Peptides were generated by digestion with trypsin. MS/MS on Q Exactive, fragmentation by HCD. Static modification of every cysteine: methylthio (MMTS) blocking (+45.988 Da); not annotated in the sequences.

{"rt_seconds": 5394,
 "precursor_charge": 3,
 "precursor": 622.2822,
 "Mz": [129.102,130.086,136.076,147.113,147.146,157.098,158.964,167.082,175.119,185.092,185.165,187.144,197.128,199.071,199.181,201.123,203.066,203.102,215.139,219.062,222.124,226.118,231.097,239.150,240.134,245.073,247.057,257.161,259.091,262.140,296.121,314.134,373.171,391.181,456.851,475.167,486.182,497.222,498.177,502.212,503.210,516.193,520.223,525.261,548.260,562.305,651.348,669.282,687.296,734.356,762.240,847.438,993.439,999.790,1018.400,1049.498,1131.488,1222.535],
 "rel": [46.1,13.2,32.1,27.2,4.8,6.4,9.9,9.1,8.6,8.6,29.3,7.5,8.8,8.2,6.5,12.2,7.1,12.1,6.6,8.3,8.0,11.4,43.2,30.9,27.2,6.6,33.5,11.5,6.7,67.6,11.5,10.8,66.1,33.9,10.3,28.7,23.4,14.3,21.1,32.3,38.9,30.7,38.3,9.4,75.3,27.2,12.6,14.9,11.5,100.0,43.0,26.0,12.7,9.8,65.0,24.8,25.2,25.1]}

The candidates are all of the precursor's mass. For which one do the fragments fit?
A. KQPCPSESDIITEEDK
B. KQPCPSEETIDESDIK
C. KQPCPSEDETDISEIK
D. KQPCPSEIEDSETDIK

KQPCPSESDIITEEDK, candidate A. Matched b and y ions per candidate: 13 for A, 6 for B, 6 for C and 6 for D.

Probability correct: 0.99
Fragment matches: 147.113 = y1, 262.140 = y2, 391.181 = y3, 520.223 = y4, 734.356 = y6, 847.438 = y7, 1049.498 = y9, 525.261 = y9^2+, 257.161 = b2, 503.210 = b4, 687.296 = b6, 1018.400 = b9, 1131.488 = b10, 129.102 = y1-H2O, 130.086 = y1-NH3, 373.171 = y3-H2O, 502.212 = y4-H2O, 239.150 = b2-H2O, 240.134 = b2-NH3, 486.182 = b4-NH3, 669.282 = b6-H2O, 157.098 = PS-CO internal, 167.082 = PS-H2O internal, 185.092 = PS internal, 187.144 = IT-CO internal, 197.128 = IT-H2O internal, 203.066 = SD internal, 203.102 = TE-CO internal, 215.139 = IT internal, 219.062 = PC-CO internal, 226.118 = QP internal, 231.097 = TE internal, 247.057 = PC internal, 259.091 = EE internal, 314.134 = PSE internal, 475.167 = TEED internal, 516.193 = PSESD internal